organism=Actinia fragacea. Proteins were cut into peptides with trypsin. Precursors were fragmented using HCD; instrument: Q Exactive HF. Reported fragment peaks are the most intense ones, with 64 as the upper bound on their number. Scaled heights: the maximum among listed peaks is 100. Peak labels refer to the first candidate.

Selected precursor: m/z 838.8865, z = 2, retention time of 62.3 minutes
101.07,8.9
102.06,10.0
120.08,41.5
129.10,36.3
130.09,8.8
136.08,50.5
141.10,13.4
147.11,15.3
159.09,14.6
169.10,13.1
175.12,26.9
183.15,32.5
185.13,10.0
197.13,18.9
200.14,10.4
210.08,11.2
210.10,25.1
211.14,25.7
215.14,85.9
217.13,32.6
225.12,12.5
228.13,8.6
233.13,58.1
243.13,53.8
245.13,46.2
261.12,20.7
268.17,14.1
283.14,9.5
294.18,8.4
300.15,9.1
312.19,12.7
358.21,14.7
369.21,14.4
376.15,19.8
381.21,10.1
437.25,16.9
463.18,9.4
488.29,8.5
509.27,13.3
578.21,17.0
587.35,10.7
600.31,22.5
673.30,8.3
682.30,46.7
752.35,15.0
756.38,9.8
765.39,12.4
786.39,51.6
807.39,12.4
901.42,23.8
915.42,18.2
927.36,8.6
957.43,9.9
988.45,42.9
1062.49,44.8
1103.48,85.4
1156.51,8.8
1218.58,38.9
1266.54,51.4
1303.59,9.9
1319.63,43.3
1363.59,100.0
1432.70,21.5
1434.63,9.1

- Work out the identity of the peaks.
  {"a1": 102.06, "imm Y": 136.08, "int. AP-CO": 141.10, "imm W": 159.09, "int. AP": 169.10, "y1": 175.12, "int. LA": 185.13, "a2": 215.14, "b2-H2O": 225.12, "int. PY-CO": 233.13, "b2": 243.13, "int. PY": 261.12, "int. PYD": 376.15, "y3": 437.25, "int. PYDS": 463.18, "int. PYDSD": 578.21, "y4": 600.31, "y10-H2O^2": 673.30, "y10^2": 682.30, "y5": 786.39, "y6": 901.42, "y7": 988.45, "y8": 1103.48, "y9": 1266.54, "y10": 1363.59, "y11": 1434.63}

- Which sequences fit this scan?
  ELAPYDSDWYYVR
P(correct): 99%
Not ruled out: none